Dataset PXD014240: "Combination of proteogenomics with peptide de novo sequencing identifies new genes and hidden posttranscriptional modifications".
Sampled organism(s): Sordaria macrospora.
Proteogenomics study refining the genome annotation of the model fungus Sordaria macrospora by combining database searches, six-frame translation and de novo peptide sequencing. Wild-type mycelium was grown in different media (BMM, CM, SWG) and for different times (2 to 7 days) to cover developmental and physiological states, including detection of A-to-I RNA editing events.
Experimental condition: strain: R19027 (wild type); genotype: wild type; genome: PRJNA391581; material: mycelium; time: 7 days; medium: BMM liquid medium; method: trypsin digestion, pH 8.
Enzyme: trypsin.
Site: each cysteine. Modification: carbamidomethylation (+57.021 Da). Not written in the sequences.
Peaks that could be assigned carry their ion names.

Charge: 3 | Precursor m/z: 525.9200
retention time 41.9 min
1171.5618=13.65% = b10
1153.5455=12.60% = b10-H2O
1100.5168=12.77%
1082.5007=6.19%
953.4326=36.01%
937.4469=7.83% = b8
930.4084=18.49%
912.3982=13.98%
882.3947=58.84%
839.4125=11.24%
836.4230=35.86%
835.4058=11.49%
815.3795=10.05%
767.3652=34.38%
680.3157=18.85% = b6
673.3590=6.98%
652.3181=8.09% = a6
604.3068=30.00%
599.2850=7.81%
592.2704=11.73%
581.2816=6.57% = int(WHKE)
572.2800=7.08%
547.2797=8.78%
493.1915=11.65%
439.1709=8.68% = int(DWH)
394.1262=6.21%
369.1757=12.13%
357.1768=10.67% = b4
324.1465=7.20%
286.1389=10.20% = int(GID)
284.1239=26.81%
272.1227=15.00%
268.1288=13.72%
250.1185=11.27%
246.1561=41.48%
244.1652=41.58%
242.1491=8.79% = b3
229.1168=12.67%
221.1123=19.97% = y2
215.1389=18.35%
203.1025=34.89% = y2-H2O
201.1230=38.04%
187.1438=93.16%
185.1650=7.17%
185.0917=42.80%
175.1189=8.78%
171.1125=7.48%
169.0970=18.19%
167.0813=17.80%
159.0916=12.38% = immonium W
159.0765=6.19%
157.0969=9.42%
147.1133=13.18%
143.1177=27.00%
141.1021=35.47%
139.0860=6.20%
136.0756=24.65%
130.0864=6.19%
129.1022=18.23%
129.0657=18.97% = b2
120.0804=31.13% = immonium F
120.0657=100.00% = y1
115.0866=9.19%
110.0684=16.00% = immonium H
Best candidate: AGIDWHKESFPSTT
Match confidence: 99%
Precursor error: +1.0 ppm; Explained intensity: 27%; Bonds covered: 8 of 13; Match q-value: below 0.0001; Protein: Mediator of RNA polymerase II transcription subunit 31 (SMACR_01270, A0A8S8ZXH4); Taxon: Sordaria macrospora; Neutral mass: 1574.738 Da